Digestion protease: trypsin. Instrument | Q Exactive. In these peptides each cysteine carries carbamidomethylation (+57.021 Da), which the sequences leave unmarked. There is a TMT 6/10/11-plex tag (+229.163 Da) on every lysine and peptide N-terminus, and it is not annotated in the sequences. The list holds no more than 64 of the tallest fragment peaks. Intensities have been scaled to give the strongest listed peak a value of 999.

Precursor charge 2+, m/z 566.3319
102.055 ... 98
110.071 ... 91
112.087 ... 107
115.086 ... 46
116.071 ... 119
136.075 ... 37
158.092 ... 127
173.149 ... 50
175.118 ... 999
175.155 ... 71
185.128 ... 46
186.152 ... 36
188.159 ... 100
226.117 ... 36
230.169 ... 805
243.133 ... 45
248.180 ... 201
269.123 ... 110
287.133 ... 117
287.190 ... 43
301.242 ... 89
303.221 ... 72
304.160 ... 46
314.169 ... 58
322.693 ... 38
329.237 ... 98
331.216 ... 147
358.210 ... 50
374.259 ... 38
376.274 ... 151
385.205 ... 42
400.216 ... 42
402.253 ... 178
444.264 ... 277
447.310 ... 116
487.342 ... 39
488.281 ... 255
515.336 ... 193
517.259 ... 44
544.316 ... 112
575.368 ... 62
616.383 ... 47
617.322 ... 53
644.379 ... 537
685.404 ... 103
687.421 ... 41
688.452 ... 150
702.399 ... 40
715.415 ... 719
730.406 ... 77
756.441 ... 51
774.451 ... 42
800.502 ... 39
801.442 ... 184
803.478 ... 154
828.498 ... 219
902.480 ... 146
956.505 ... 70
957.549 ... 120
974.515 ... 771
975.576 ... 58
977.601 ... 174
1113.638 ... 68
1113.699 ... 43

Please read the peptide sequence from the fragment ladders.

Precursor m/z = 566.3319, charge = 2+, neutral mass = 1130.649 Da.

y ions read from the C-terminal end; the starting point is water plus a proton (19.018):
y1 175.118: +156.100 = R
y2 304.160: +129.042 = E
y4 488.281: +184.121 = a gap that may be A + L/I (this step gives no order)
y5 617.322: +129.041 = E
y6 730.406: +113.084 = L/I
y7 801.442: +71.036 = A
Intact peptide (MH+) less the final y ion: 330.21 = T with the terminal +229.16

For the b series, read from the N-terminus and start from a proton (1.007):
b1 331.216: +330.209 = T with the terminal +229.16
b2 402.253: +71.037 = A
b3 515.336: +113.083 = L/I
b4 644.379: +129.043 = E
b5 715.415: +71.036 = A
b6 828.498: +113.083 = L/I
b7 957.549: +129.051 = E
The gap from the last b ion to the whole peptide (MH+, less water) is 156.10, which corresponds to R

The peptide TAIEAIER is the match, with a theoretical mass of 1130.650 Da. The ladders do not distinguish L from I.

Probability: 99%
Interpreted peaks: Imm-E (102.055) | Imm-R-17 (112.087) | y_1-17 (158.092) | y_1 (175.118) | AI internal (185.128) | tag ion (230.169) | IE internal (243.133) | y_2-17 (287.133) | a_1 (303.221) | y_2 (304.160) | AIE internal (314.169) | b_1 (331.216) | a_2 (374.259) | AIEA internal (385.205) | y_3-17 (400.216) | b_2 (402.253) | a_3 (487.342) | y_4 (488.281) | b_3 (515.336) | a_4 (616.383) | y_5 (617.322) | b_4 (644.379) | a_5 (687.421) | b_5 (715.415) | y_6 (730.406) | a_6 (800.502) | y_7 (801.442) | b_6 (828.498) | b_7 (957.549)